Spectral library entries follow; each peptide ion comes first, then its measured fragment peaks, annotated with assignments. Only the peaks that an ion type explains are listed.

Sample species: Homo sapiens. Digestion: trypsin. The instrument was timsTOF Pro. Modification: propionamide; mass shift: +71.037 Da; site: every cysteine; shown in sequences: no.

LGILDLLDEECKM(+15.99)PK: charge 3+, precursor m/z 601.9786
342.2044=30(internal ILD) 391.2075=29(y_3) 533.7341=12(y_8++) 558.2773=14(y_9-CH4SO++) 590.2762=33(y_9++)
646.8152=54(y_10++) 672.3341=19(y_11-CH4SO++) 693.3445=33(y_5) 704.3271=79(y_11++) 728.8672=46(y_12-CH4SO++)
729.3745=49(y_12-CH4SO++ isotope) 760.8716=100(y_12++) 804.3828=39(y_6-H2O) 813.9235=44(y_14-CH4SO++) 817.4086=15(y_13++)
822.3839=24(y_6) 845.9233=67(y_14++) 846.4253=77(y_14++ isotope) 951.4346=19(y_7) 1002.4619=36(y_8-CH4SO)
1048.4287=14(y_8-H2O) 1066.4528=70(y_8) 1115.5397=14(y_9-CH4SO) 1179.5267=38(y_9) 1407.6372=14(y_11)
Assignment confidence: 99%